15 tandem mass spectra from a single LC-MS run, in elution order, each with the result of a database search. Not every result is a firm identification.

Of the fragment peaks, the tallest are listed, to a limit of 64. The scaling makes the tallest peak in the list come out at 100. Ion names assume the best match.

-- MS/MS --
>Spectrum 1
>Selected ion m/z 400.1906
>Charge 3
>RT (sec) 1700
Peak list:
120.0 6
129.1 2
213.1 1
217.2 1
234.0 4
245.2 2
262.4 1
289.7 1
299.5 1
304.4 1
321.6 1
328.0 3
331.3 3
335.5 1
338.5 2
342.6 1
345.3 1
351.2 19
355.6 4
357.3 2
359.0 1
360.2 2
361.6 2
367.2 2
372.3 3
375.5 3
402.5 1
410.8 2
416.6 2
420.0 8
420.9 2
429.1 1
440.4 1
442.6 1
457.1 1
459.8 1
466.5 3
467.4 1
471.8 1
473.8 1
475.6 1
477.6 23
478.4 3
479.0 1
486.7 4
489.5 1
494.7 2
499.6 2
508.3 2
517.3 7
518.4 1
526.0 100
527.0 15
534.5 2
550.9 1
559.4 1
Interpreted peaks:
| m/z | ion |
|---|---|
| 466.5 | y3 +YRK |
| 420.0 | y6++ +ENE |
| 477.6 | y7++ +D |
| 526.0 | y8++ +P |
| 351.2 | y8+++ |
| 129.1 | y1-H2O |
First choice: FPDENEYRK isolated at M+1 [strong, 95%]
PTMs: none | Monoisotopic mass: 1196.5462 Da | Order taken from the database: E4-E6, Y7-K9

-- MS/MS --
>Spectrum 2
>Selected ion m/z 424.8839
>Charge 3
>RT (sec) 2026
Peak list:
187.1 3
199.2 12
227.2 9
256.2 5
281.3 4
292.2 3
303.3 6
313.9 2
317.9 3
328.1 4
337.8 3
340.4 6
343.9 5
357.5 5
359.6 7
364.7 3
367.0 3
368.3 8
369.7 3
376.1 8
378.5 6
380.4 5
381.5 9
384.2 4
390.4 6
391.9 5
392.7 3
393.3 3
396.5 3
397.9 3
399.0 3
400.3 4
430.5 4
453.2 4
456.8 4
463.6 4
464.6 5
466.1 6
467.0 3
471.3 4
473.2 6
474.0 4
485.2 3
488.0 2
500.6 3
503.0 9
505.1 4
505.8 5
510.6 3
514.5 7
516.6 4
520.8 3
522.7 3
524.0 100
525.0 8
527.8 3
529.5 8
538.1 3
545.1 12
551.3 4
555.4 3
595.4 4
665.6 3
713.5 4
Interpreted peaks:
| m/z | ion |
|---|---|
| 524.0 | y10++ |
| 227.2 | b2 +LI |
| 199.2 | a2 |
| 381.5 | y11-H2O+++ or b7++ |
First choice: LITTMSN[Deamidated]GAHAR [moderate, 80%]

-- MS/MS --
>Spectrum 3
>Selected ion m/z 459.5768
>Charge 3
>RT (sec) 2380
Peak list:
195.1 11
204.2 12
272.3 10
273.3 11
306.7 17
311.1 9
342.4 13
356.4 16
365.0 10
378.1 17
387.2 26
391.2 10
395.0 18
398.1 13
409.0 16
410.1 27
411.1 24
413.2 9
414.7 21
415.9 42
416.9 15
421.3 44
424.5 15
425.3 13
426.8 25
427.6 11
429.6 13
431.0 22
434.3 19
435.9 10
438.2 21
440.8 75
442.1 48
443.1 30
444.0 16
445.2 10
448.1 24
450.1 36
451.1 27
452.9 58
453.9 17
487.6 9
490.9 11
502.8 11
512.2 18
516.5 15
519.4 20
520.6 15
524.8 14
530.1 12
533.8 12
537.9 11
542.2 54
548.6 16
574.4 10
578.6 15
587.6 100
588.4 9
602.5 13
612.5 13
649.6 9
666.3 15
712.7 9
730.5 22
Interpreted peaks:
| m/z | ion |
|---|---|
| 204.2 | y2 +GK |
| 519.4 | y5 +TVN[Deamidated] |
| 666.3 | y6 +F |
| 440.8 | y8++ +DV |
| 272.3 | b2 +DR |
| 356.4 | b6++ |
| 587.6 | b10++ |
First choice: DRKPDVFTVN[Deamidated]GK [strong, 90%]
PTMs: deamidation on N10 | Monoisotopic mass: 1375.7096 Da | Order taken from the database: D1-R2, K3-P4, D5-V6, T8-N10, G11-K12

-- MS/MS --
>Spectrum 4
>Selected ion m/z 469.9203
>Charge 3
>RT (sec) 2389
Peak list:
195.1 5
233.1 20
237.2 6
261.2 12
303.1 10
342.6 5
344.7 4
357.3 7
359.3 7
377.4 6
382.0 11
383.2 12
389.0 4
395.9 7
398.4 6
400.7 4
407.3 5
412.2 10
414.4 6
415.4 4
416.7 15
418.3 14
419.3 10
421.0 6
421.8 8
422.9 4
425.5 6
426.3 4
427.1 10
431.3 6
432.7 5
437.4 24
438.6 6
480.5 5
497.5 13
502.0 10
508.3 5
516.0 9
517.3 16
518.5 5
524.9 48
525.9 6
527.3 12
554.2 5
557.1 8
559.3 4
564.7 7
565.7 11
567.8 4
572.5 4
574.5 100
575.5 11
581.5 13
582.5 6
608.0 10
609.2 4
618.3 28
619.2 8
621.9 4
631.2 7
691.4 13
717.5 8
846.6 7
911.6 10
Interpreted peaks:
| m/z | ion |
|---|---|
| 303.1 | y3 +GAR |
| 418.3 | y4 +D |
| 517.3 | y5 +V |
| 618.3 | y6 +T |
| 717.5 | y7 +V |
| 359.3 | y7++ |
| 911.6 | y9 +GH |
| 524.9 | y10++ +H |
| 574.5 | y11++ +V |
| 261.2 | b2 +FI |
| 497.5 | b4 +VH |
| 691.4 | b6 +GH |
| 395.9 | b7++ +V |
| 412.2 | b12+++ |
| 516.0 | y10-H2O++ |
| 437.4 | b8-H2O++ |
| 233.1 | a2 |
| 518.5 | y5 iso1 |
| 619.2 | y6 iso1 |
First choice: FIVHGHVTVDGAR [very strong, 99%]
PTMs: none | Monoisotopic mass: 1406.7419 Da | Peptide ends: one end was not made by the enzyme | Order taken from the database: F1-I2, G5-H6, G11-A12

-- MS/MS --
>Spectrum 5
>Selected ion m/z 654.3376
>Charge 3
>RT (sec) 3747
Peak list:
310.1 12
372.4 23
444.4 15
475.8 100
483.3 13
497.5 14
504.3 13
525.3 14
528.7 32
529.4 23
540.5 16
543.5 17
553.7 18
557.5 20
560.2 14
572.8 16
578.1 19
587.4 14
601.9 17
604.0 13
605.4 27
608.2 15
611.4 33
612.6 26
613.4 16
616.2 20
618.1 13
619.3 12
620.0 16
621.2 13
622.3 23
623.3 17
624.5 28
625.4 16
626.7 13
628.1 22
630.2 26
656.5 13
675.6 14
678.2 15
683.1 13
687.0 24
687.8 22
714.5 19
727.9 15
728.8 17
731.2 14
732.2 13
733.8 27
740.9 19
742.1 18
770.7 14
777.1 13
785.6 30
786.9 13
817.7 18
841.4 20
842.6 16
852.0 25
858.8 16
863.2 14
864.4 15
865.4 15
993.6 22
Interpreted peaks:
| m/z | ion |
|---|---|
| 504.3 | y4 |
| 444.4 | y8++ |
| 572.8 | y10++ +RT |
| 622.3 | y11++ +V |
| 687.0 | y12++ +Q[Deamidated] |
| 852.0 | y15++ +SNE |
| 611.4 | y16+++ +E |
| 528.7 | b9-H2O++ |
First choice: EESNEQ[Deamidated]VRTLAAKLESR [moderate, 80%] or EESN[Deamidated]EQVRTLAAKLESR [very weak, 10%]
The peaks do not settle the modification site.

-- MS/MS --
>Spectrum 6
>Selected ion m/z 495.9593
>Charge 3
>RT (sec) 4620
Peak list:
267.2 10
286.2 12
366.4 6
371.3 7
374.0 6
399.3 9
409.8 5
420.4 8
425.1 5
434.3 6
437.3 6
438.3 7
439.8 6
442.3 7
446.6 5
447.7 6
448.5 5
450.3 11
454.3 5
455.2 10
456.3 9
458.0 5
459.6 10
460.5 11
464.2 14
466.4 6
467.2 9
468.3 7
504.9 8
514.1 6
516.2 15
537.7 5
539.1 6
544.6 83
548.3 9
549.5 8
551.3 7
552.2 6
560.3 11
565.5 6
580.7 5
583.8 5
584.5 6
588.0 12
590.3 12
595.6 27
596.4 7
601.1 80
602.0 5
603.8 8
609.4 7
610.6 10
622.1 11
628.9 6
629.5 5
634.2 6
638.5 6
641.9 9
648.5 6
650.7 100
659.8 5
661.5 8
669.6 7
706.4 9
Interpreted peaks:
| m/z | ion |
|---|---|
| 516.2 | y9++ |
| 544.6 | y10++ +G |
| 601.1 | y11++ +L |
| 650.7 | y12++ +V |
| 286.2 | b3 +GEV |
| 399.3 | b4 +L |
First choice: GEVLGVVTKTDVLR [very strong, 98%]
PTMs: none | Monoisotopic mass: 1484.8562 Da | Peptide ends: one end was not made by the enzyme | Order taken from the database: G1-E2, V6-R14

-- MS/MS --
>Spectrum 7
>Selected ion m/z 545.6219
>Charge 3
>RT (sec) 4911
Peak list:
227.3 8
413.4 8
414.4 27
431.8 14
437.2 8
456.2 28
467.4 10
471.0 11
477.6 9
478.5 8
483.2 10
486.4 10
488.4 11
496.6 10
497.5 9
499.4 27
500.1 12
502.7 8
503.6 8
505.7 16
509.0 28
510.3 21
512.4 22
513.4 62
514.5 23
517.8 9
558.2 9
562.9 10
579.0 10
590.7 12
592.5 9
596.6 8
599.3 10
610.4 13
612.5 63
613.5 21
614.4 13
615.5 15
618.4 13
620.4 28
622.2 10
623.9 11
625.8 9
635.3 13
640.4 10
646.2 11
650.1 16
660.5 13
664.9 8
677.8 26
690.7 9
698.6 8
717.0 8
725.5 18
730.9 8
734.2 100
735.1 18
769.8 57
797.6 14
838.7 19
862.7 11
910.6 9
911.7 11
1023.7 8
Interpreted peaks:
| m/z | ion |
|---|---|
| 513.4 | y5 |
| 612.5 | y6 +V |
| 725.5 | y7 +L |
| 838.7 | y8 +L |
| 677.8 | y13++ |
| 734.2 | y14++ +L |
| 769.8 | y15++ +A |
| 797.6 | b8 |
| 910.6 | b9 +L |
| 1023.7 | b10 +L |
| 590.7 | b12++ +VG |
| 503.6 | b10-H2O++ |
| 650.1 | b13-H2O++ |
| 512.4 | b5 or b10++ |
| 514.5 | y5 iso1 |
| 613.5 | y6 iso1 |
First choice: PALDDDAVLLVGHGSR [very strong, 99%]
PTMs: none | Monoisotopic mass: 1633.8424 Da | Peptide ends: one end was not made by the enzyme | Order taken from the database: D4-V8, H13-R16

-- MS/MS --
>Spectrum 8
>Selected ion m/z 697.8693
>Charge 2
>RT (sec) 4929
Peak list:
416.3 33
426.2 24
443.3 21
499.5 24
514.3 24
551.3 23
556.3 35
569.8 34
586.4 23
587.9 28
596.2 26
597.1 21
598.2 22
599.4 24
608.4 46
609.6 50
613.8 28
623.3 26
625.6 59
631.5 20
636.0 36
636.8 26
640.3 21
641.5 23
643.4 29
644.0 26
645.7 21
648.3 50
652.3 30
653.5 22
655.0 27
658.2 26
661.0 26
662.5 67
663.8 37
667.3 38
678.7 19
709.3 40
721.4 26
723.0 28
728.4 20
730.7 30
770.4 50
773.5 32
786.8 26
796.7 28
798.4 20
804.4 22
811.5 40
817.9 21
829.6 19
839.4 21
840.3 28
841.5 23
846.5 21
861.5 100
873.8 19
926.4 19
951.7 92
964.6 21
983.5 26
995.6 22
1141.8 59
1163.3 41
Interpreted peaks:
| m/z | ion |
|---|---|
| 709.3 | y6 |
| 951.7 | y8 +IE |
| 443.3 | b5 |
| 556.3 | b6 +I |
| 798.4 | b8 +EL |
| 1141.8 | b11 +NTK |
| 426.2 | b5-NH3 |
| 995.6 | b10-H2O |
First choice: SAANVIELNTKFS isolated at M+1 [very strong, 99%]
PTMs: none | Monoisotopic mass: 1392.7249 Da | Order taken from the database: S1-V5, N9-K11, F12-S13

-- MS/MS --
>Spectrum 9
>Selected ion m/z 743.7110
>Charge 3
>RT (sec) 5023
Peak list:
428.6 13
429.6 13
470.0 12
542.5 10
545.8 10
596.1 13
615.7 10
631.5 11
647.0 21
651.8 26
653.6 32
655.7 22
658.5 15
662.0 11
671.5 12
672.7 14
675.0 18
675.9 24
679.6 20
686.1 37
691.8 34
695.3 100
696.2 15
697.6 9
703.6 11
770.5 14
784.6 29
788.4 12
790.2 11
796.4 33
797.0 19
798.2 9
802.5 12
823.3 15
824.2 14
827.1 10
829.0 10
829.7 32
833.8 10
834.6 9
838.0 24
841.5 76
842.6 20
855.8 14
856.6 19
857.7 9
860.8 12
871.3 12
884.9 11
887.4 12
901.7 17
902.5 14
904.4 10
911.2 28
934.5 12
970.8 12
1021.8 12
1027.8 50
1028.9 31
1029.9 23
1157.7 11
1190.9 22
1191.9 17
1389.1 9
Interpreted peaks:
| m/z | ion |
|---|---|
| 542.5 | y5 |
| 655.7 | y6 +L |
| 784.6 | y7 +E |
| 855.8 | y8 +A |
| 428.6 | y8++ |
| 970.8 | y9 +D |
| 1027.8 | y10 +G |
| 1190.9 | y11 +Y |
| 596.1 | y11++ |
| 1389.1 | y13 +PT |
| 695.3 | y13++ |
| 911.2 | y17++ |
| 653.6 | y18+++ +H |
| 691.8 | y19+++ +N[Deamidated] |
| 671.5 | b6 |
| 770.5 | b7 +V |
| 841.5 | b8 +A |
| 470.0 | b9++ +P |
| 686.1 | y13-H2O++ or y19-H2O+++ |
| 842.6 | b8 iso1 |
| 1028.9 | y10 iso1 |
| 1191.9 | y11 iso1 |
First choice: GVN[Deamidated]HFDVAPTYGDAELKLGPK [moderate, 80%]

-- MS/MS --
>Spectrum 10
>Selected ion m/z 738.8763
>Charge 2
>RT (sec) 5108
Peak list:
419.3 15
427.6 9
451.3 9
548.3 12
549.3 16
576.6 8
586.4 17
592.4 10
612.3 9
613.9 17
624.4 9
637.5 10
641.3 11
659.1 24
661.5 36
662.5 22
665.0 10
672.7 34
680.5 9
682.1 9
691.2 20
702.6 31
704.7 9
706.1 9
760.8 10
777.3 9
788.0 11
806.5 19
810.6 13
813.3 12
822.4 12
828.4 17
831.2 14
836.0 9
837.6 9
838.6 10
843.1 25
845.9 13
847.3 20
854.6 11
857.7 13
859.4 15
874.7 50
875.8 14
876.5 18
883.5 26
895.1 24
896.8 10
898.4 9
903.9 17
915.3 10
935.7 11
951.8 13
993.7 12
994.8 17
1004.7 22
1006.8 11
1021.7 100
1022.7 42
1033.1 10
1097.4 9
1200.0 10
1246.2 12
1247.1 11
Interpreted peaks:
| m/z | ion |
|---|---|
| 419.3 | b3 +RFD |
| 548.3 | b4 +E |
| 661.5 | b5 +I |
| 874.7 | b7 +VN |
| 1021.7 | b8 +F |
| 672.7 | b11++ +PKP |
| 586.4 | y5-NH3 |
| 857.7 | b7-NH3 |
| 1004.7 | b8-NH3 |
| 875.8 | b7 iso1 |
| 1022.7 | b8 iso1 |
First choice: RFDEIVNFPKPD [very strong, 98%]
PTMs: none | Monoisotopic mass: 1475.7409 Da | Peptide ends: one end was not made by the enzyme | Order taken from the database: R1-D3, V6-N7, P9-P11

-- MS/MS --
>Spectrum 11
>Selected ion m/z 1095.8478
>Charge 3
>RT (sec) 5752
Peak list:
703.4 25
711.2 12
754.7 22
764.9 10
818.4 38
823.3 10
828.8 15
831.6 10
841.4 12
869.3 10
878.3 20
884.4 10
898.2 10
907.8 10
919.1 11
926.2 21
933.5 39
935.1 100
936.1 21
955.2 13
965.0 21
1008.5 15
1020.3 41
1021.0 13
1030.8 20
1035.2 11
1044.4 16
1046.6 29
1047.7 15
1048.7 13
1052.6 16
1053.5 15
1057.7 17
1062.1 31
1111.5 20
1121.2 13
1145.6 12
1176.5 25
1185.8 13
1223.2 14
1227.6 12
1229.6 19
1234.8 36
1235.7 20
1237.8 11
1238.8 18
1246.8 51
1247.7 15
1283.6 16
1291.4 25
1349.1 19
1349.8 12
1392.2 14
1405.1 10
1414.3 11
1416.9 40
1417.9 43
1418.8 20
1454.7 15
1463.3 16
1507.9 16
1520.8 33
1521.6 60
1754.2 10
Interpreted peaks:
| m/z | ion |
|---|---|
| 703.4 | y7 |
| 818.4 | y8 +D |
| 933.5 | y9 +D |
| 1046.6 | y10 +L |
| 1145.6 | y11 +V |
| 1246.8 | y12 +T |
| 1416.9 | y14 +GL |
| 1223.2 | y23++ |
| 1349.1 | y25++ +DH |
| 1052.6 | y30+++ |
| 841.4 | b8 |
| 828.8 | b15++ |
| 878.3 | b16++ +V |
| 1020.3 | b19++ +DGL |
| 1234.8 | b23++ |
| 1392.2 | b26++ +DEA |
| 1520.8 | b29++ +AAD |
| 955.2 | b18-H2O++ |
| 1062.1 | b20-H2O++ |
| 1463.3 | y27++ or b28++ |
| 1047.7 | y10 iso1 |
| 1247.7 | y12 iso1 |
| 1417.9 | y14 iso1 |
First choice: MAGTVEDHEGTRQ[Deamidated]LEVDGLTVLDDEAAADAR [strong, 85%]
PTMs: deamidation on Q13 | Monoisotopic mass: 3284.5103 Da | Order taken from the database: A2-E6, D7-H8, E9-E15, G18-L19, E25-A26, A27-D29, A30-R31

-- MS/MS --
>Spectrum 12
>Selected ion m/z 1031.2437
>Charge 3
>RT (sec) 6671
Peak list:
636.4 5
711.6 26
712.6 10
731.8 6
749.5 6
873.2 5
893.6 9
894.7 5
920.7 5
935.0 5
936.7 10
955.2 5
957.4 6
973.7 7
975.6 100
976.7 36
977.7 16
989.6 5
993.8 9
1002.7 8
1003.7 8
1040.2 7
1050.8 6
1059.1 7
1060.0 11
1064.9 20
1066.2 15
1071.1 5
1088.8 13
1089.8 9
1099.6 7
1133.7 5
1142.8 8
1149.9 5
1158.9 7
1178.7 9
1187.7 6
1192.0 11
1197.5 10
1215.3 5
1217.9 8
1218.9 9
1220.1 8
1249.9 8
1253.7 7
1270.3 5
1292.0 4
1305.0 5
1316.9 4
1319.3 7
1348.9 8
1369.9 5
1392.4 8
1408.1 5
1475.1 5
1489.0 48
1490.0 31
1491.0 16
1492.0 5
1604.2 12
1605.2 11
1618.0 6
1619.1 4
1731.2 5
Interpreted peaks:
| m/z | ion |
|---|---|
| 636.4 | y6 |
| 749.5 | y7 +L |
| 975.6 | y9 +PE |
| 1088.8 | y10 +I |
| 1217.9 | y11 +E |
| 1305.0 | y12 +S |
| 1489.0 | y14 +PS |
| 1618.0 | y15 +E |
| 1731.2 | y16 +I |
| 1142.8 | y21++ |
| 711.6 | b7 |
| 936.7 | b9 +PQ |
| 1064.9 | b10 +K |
| 1475.1 | b14 |
| 1604.2 | b15 +E |
| 1002.7 | b19++ |
| 993.8 | b19-H2O++ |
| 1292.0 | b25-H2O++ |
| 712.6 | b7 iso1 |
| 976.7 | y9 iso1 |
| 1089.8 | y10 iso1 |
| 1490.0 | y14 iso1 |
| 1605.2 | b15 iso1 |
| 1619.1 | y15 iso1 |
First choice: AAIVTVRPQKPLSIEPSSEIPELGSFAVR [strong, 90%]
PTMs: none | Monoisotopic mass: 3090.7077 Da | Peptide ends: one end was not made by the enzyme | Order taken from the database: A1-R7, P11-S13, P16-S17, P21-E22, G24-R29

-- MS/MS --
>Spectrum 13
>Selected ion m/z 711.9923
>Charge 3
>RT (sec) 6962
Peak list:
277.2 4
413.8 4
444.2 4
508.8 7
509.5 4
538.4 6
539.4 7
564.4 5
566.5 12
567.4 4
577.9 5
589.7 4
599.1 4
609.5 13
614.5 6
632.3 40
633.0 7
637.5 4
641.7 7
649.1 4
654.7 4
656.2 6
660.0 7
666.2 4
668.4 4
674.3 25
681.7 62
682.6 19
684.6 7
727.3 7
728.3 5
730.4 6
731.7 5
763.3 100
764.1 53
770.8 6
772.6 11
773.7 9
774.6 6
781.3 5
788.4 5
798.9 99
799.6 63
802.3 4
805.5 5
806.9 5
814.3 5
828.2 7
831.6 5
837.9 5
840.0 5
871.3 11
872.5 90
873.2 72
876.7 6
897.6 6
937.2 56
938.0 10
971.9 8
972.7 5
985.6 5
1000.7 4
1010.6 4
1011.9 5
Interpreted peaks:
| m/z | ion |
|---|---|
| 632.3 | y10++ |
| 681.7 | y11++ +V |
| 763.3 | y12++ +Y |
| 798.9 | y13++ +A |
| 872.5 | y14++ +F |
| 937.2 | y15++ +E |
| 1010.6 | y16++ +F |
| 674.3 | y16+++ |
| 538.4 | b5 |
| 609.5 | b6 +A |
| 871.3 | b8 +YV |
| 772.6 | b7 or y6-NH3 |
First choice: GGFEFAYVMDN[Deamidated]LAEERER [moderate, 80%]

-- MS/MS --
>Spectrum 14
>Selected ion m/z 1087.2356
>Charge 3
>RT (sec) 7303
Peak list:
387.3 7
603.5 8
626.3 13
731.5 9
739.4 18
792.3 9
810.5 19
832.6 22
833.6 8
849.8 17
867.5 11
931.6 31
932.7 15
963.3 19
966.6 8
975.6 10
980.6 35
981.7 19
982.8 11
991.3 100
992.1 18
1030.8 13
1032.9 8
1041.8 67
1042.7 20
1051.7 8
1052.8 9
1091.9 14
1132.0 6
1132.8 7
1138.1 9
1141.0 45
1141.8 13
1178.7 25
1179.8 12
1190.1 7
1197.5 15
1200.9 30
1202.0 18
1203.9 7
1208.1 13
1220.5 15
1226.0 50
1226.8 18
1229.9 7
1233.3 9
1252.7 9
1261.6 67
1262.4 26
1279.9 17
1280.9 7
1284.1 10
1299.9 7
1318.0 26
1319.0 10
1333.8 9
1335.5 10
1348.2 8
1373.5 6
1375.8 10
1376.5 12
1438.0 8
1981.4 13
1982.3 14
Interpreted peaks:
| m/z | ion |
|---|---|
| 387.3 | y3 +VLR |
| 603.5 | y5 +TD |
| 731.5 | y6 +K |
| 832.6 | y7 +T |
| 931.6 | y8 +V |
| 1200.9 | y11 +LGV |
| 1299.9 | y12 +V |
| 792.3 | y15++ +D[Dehydrated]GE |
| 849.8 | y16++ +D |
| 991.3 | y19++ +PAD |
| 1041.8 | y20++ +T |
| 1141.0 | y22++ +VV |
| 1197.5 | y23++ +L |
| 1226.0 | y24++ +G |
| 1261.6 | y25++ +A |
| 1318.0 | y26++ +I |
| 963.3 | y28+++ +HD |
| 626.3 | b5 |
| 739.4 | b6 +I |
| 810.5 | b7 +A |
| 867.5 | b8 +G |
| 980.6 | b9 +L |
| 1178.7 | b11 +VV |
| 1279.9 | b12 +T |
| 1051.7 | a10 |
| 1030.8 | y9 or b20++ |
| 833.6 | y7 iso1 |
| 932.7 | y8 iso1 |
| 981.7 | b9 iso1 |
| 1179.8 | b11 iso1 |
| 1202.0 | y11 iso1 |
| 1280.9 | b12 iso1 |
First choice: MLEHDIAGLVVTPADDD[Dehydrated]GEVLGVVTKTDVLR [weak, 45%] or MLEHDIAGLVVTPADD[Dehydrated]DGEVLGVVTKTDVLR [very weak, 20%] or MLEHDIAGLVVTPADDDGE[Dehydrated]VLGVVTKTDVLR [very weak, 15%] or MLEHDIAGLVVTPAD[Dehydrated]DDGEVLGVVTKTDVLR [very weak, 10%]
The peaks do not settle the modification site.

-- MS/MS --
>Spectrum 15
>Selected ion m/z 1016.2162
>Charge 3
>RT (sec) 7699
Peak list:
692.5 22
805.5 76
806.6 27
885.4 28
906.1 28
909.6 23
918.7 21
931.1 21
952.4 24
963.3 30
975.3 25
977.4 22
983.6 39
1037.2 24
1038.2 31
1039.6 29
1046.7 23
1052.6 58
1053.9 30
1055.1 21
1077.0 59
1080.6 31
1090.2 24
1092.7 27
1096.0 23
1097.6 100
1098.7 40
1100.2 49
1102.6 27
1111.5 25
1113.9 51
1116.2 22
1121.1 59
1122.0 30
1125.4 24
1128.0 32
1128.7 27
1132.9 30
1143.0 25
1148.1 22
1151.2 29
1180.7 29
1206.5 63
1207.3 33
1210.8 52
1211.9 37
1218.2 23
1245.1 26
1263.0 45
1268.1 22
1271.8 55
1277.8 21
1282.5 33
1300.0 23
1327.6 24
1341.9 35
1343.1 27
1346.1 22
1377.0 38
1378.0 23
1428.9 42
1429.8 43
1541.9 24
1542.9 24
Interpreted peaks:
| m/z | ion |
|---|---|
| 909.6 | y8 |
| 1097.6 | y10 +TS |
| 1210.8 | y11 +I |
| 1341.9 | y12 +M |
| 1428.9 | y13 +S |
| 1541.9 | y14 +L |
| 1121.1 | y20++ |
| 1206.5 | y22++ +GL |
| 1263.0 | y23++ +L |
| 1327.6 | y24++ +E |
| 931.1 | y25+++ +H |
| 692.5 | b7 |
| 805.5 | b8 +L |
| 1277.8 | b12 |
| 1377.0 | b13 +V |
| 918.7 | b17++ |
| 975.3 | b18++ +I |
| 1300.0 | b24++ |
| 885.4 | y16++ or y24+++ |
| 806.6 | b8 iso1 |
| 1098.7 | y10 iso1 |
| 1211.9 | y11 iso1 |
| 1343.1 | y12 iso1 |
| 1378.0 | b13 iso1 |
| 1429.8 | y13 iso1 |
| 1542.9 | y14 iso1 |
First choice: ALAHELGLPFVEVKLSMITSQYLGETAK isolated at M+1 [very strong, 99%]
PTMs: none | Monoisotopic mass: 3044.6256 Da | Order taken from the database: A1-A3, P9-E12, T19-S20, Q21-G24, E25-K28

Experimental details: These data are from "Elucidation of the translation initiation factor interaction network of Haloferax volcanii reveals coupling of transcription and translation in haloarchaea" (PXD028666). The sample was taken from Haloferax volcanii. Experimental condition: material: cytoplasmic extract, nickel affinity eluate; extract: His6-tag co-affinity isolation, tryptic digest. enzyme=trypsin. Spectra from LTQ Orbitrap Velos, fragmentation method CID. Fragment m/z values are accurate only to about 0.5.